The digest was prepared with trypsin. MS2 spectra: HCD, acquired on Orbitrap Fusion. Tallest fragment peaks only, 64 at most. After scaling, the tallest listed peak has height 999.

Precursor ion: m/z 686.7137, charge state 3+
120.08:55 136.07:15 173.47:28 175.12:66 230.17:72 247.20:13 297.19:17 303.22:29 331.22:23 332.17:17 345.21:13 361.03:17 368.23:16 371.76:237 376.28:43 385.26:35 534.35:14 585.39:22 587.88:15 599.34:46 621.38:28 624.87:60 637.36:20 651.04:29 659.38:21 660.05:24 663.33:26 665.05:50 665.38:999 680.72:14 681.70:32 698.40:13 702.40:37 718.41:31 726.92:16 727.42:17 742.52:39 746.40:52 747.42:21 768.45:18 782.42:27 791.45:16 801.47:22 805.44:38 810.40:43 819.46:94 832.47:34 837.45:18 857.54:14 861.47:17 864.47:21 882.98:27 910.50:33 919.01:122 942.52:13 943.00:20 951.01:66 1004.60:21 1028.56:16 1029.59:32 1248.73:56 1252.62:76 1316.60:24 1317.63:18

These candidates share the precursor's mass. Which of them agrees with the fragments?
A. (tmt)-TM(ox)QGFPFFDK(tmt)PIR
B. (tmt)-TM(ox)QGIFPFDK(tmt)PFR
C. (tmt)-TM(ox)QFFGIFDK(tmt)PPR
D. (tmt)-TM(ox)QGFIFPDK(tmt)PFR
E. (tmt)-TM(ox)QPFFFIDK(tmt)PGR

(tmt)-TM(ox)QGFPFFDK(tmt)PIR, labeled A. How many b and y ions match? 17 for A, 7 for B, 5 for C, 10 for D and 6 for E.

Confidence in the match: 0.99
Assigned peaks: imm F (120.08), y1 (175.12), tag ion (230.17), a1 (303.22), b1 (331.22), y3-NH3 (368.23), y4^2+ (371.76), y3 (385.26), b4-CH4SO (599.34), y8^2+ (624.87), b4 (663.33), precursor-CH4SO^3+ (665.38), precursor-H2O^3+ (680.72), y9^2+ (698.40), y10-NH3^2+ (718.41), y10^2+ (726.92), y10^2+ isotope (727.42), y4 (742.52), b5-CH4SO (746.40), b5 (810.40), y12-CH4SO^2+ (832.47), b10^2+ (837.45), y5 (857.54), y12^2+ (864.47), b12^2+ (942.52), y6 (1004.60), y8 (1248.73), b9-CH4SO (1252.62), b9 (1316.60)